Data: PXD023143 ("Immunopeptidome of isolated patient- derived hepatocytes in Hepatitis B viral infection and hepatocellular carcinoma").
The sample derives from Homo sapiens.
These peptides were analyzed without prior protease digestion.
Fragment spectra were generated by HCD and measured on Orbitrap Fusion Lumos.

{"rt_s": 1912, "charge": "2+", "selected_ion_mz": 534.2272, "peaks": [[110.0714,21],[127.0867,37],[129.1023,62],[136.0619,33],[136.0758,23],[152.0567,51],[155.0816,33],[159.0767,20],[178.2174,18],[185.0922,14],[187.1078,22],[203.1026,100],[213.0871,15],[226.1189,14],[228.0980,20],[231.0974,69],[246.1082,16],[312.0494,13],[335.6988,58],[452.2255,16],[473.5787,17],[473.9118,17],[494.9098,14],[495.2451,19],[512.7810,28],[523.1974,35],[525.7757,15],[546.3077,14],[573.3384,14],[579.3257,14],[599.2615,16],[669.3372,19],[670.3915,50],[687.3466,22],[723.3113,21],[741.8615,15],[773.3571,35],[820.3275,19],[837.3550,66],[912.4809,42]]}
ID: TENSLHM[+15.9949]GY (90%)
Mods: oxidation on M7
Backbone bonds with an ion: 3 of 8
Protein match: Krev interaction trapped protein 1 (KRIT1, O00522)
Stretches of unproven order: T1-E2, S4-L5, H6-Y9
Labelled peaks: 110.0714: immonium H, 136.0758: immonium Y, 203.1026: a(2)+, 213.0871: b(2)-H2O+, 231.0974: b(2)+, 452.2255: internal-NSLH, 523.1974: y(4)+, 723.3113: y(6)+, 773.3571: y(7)-CH4SO+, 820.3275: y(7)-NH3+, 837.3550: y(7)+